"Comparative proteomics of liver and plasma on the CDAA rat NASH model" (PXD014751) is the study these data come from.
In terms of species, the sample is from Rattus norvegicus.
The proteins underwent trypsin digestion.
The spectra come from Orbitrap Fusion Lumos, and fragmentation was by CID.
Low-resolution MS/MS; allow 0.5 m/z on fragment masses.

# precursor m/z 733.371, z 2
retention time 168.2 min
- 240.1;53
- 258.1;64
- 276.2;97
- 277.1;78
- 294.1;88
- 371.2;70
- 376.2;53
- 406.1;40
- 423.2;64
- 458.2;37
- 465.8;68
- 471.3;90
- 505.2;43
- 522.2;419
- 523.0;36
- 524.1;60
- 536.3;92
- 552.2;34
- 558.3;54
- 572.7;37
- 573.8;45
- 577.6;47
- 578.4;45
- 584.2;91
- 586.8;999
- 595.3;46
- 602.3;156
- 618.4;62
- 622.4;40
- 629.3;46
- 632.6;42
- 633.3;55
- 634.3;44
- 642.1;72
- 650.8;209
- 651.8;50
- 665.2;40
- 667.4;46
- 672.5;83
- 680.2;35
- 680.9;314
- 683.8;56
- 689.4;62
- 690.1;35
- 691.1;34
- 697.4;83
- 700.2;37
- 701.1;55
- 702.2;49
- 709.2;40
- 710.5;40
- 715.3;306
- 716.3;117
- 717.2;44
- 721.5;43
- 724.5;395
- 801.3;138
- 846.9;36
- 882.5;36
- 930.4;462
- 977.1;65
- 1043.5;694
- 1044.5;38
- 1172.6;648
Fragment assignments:
y2 +QF 294.1
y3 +E 423.2
y4 +L 536.3
b2 +[+229.1629]-QL 471.3
b3 +S 558.3
b4 +N 672.5
b5 +E 801.3
b6 +E 930.4
b7 +L 1043.5
b8 +E 1172.6
y2-H2O 276.2
y3-NH3 406.1
precursor-H2O(2+) 724.5
b7 M+1 1044.5
What it could be:
1) [+229.1629]-QLSNEELEQF (0.99)
Chemical formula: C61[13C]4H101N14[15N]O23
Calculated monoisotopic mass: 1464.7299 Da
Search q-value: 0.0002
From protein: Isoleucine--tRNA ligase, cytoplasmic (Iars1, F1LS86)
Location: 918-927
Peptide ends: one end was not made by the enzyme
Residues whose order the peaks leave open: Q1-L2, Q9-F10